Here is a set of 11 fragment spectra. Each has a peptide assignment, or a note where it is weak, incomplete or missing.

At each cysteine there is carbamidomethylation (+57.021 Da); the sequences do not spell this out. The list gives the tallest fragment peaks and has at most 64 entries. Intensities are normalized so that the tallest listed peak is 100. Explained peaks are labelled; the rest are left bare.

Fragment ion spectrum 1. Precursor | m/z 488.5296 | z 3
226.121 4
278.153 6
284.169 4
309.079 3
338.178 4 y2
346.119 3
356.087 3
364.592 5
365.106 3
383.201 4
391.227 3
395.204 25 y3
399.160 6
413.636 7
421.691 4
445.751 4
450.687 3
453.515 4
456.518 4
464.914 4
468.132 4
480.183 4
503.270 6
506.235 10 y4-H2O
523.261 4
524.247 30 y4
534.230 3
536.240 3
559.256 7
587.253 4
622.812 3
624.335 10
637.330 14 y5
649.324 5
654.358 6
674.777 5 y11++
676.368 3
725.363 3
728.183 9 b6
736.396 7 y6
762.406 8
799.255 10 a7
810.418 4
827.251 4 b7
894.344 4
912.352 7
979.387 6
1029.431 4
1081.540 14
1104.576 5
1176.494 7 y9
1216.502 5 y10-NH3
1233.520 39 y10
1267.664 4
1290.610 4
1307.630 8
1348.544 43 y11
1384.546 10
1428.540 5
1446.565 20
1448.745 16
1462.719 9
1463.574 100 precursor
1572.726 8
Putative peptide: DDGSWEVIEGYR and a calcium ion in place of two protons (+37.947 Da), position not fixed by the fragments, 0.90

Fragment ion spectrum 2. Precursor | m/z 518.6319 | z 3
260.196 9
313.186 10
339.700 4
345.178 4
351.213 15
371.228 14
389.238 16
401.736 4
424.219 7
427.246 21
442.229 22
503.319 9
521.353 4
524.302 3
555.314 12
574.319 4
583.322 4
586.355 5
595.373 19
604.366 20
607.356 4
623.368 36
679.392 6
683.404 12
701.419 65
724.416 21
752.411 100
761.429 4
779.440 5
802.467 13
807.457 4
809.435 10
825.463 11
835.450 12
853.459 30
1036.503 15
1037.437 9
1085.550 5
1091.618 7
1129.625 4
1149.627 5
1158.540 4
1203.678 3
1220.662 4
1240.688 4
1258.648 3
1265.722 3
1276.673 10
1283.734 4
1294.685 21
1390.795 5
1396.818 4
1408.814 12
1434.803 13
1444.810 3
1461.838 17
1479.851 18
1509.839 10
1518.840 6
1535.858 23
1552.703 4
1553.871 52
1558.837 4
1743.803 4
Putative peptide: no confident match

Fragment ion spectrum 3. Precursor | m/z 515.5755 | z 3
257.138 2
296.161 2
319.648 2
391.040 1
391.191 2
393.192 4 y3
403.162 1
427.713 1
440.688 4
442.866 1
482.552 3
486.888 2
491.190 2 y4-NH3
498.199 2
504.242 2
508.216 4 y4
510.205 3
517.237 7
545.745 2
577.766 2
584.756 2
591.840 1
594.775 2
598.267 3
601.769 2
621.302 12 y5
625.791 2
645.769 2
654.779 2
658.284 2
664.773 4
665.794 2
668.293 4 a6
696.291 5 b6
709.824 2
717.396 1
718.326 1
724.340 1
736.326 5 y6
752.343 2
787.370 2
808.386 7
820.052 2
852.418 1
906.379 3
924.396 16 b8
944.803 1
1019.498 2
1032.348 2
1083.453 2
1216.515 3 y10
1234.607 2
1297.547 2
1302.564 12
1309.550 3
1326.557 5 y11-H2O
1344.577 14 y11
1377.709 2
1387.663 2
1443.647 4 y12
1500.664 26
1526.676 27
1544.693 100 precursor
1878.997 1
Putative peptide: TVQSLEIDLDSMR plus a potassium ion in place of a proton (+37.956 Da), site not determined, 0.90
Species: Homo sapiens

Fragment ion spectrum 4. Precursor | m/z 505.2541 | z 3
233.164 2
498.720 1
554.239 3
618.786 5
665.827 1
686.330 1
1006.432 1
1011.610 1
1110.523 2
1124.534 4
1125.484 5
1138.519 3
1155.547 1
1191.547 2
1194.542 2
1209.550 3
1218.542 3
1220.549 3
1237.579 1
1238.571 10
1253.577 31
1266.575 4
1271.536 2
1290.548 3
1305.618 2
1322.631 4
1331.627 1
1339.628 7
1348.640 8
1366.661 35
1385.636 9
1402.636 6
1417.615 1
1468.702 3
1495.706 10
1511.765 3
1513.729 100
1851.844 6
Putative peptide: no reliable match

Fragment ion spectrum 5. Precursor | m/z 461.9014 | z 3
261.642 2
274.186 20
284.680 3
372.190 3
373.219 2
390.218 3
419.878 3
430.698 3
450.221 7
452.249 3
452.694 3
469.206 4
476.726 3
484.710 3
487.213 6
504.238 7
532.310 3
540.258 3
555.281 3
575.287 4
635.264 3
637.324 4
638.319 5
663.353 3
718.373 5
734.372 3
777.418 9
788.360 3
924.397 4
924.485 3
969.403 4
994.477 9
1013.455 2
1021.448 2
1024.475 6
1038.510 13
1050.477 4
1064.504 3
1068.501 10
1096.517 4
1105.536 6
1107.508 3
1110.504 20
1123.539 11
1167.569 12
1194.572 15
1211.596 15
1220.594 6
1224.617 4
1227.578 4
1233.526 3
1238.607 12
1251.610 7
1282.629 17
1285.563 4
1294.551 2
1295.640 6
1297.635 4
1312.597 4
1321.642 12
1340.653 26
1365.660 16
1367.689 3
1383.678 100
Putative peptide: no confident match

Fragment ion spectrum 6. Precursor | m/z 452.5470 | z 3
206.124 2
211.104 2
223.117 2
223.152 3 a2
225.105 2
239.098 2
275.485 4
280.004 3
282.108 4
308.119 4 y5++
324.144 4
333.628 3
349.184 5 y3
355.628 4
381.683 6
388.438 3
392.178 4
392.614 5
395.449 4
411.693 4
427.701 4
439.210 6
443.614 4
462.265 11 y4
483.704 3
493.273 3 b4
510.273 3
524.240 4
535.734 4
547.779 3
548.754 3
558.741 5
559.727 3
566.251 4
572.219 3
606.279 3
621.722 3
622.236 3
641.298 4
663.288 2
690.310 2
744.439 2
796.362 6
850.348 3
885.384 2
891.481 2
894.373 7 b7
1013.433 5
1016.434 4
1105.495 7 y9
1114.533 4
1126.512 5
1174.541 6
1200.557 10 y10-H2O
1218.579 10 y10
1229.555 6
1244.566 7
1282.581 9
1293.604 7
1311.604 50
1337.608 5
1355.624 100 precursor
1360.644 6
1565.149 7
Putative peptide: HIEIFTDLSSR plus a calcium ion in place of two protons (+37.947 Da), site not determined, 0.35

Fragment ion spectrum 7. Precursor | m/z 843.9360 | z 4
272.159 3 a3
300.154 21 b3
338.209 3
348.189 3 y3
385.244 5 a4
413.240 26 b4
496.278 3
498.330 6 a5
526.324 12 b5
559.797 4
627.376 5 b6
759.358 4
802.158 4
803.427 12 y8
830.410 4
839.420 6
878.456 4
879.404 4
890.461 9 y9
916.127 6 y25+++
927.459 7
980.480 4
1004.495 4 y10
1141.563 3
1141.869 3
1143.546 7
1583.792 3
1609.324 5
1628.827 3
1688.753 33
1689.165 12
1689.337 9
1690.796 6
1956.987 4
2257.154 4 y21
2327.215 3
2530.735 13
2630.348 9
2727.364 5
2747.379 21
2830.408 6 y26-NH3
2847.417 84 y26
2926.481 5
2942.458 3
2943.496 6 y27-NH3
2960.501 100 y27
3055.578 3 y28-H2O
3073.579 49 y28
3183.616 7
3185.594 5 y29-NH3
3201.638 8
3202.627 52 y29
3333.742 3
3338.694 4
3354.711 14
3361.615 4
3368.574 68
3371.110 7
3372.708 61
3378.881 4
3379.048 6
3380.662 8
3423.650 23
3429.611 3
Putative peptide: GIEILTDMSRPVELSDRETLLNSAT[-18.0106]TSLNSK, 0.15 / GIEILTDMSRPVELSDRETLLNSATT[-18.0106]SLNSK, 0.15 / GIEILTDMSRPVELSDRETLLNSATTS[-18.0106]LNSK, 0.05

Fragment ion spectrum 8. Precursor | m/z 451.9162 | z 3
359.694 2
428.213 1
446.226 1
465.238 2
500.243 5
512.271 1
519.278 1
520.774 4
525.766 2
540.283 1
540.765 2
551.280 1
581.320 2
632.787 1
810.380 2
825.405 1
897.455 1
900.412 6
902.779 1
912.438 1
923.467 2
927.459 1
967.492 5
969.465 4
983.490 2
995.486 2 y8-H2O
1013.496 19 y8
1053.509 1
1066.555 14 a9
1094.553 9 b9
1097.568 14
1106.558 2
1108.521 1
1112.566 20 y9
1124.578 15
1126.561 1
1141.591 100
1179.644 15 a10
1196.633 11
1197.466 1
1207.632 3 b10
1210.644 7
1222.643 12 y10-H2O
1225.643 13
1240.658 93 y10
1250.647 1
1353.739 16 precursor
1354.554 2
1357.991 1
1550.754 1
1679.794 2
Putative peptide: LKVSELKEELK + a potassium ion in place of a proton (+37.956 Da) (site open), 0.90
Species: Homo sapiens

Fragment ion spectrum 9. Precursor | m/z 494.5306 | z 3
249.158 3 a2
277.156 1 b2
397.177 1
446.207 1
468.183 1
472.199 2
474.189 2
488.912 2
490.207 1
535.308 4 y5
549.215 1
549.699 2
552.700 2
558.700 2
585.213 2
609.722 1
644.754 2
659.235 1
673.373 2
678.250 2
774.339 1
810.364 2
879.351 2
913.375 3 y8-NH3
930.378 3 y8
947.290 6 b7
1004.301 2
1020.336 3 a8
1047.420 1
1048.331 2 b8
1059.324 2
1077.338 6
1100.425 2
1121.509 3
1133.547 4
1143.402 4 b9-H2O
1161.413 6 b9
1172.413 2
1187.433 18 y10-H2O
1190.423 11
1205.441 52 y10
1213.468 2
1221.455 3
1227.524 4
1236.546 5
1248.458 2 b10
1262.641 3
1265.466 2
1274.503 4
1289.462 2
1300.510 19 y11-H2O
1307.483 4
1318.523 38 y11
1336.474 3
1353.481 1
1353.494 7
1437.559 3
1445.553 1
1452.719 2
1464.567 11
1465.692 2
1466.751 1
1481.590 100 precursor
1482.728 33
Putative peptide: YICDNQDTISSK plus a calcium ion in place of two protons (+37.947 Da), site not determined, 0.90
Species: Bos taurus

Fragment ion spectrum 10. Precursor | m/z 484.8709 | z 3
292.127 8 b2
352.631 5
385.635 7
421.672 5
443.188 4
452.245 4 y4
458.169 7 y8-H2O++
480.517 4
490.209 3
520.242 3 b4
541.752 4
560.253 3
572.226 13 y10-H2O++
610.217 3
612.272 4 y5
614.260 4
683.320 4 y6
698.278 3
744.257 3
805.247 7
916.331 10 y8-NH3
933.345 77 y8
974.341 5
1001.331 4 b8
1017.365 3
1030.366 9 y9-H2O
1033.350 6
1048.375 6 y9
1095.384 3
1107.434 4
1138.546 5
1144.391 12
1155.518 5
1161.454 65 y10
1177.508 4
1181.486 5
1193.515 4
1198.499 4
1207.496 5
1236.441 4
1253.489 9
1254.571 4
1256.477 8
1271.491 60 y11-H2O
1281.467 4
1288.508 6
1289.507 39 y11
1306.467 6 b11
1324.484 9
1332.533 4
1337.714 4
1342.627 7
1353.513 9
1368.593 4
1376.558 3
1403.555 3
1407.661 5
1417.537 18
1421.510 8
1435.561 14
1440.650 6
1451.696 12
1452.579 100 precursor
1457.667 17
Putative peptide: YQIDPDACFSAK with a potassium ion in place of a proton (+37.956 Da); the site is not settled, 0.90
Species: Homo sapiens

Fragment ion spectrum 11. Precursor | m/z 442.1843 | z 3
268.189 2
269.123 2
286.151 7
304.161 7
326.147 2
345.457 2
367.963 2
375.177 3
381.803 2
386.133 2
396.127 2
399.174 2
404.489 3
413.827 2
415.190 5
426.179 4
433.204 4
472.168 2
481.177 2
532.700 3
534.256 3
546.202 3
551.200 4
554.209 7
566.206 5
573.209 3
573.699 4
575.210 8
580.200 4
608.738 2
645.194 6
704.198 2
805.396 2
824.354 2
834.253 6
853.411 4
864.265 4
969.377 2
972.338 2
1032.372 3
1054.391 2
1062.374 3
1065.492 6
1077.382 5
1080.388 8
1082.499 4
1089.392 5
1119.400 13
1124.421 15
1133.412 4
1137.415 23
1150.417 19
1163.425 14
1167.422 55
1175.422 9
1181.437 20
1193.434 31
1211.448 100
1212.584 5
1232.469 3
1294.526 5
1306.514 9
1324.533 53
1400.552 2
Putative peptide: not identified

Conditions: The sample analysed here came from Homo sapiens. The study asks how hypoxia promotes glycolysis beyond HIF-1-driven transcription of glycolytic enzymes. Rate-limiting glycolytic enzymes were immunoprecipitated from Caco-2 intestinal epithelial cells kept in normoxia or hypoxia (1% O2), and their interactomes were analysed by mass spectrometry. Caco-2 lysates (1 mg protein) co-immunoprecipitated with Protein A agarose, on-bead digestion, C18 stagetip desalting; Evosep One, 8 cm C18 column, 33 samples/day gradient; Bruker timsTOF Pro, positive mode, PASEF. Proteolytic enzyme: trypsin. Processing: isotope clusters collapsed and converted to charge 1; other peaks left as measured.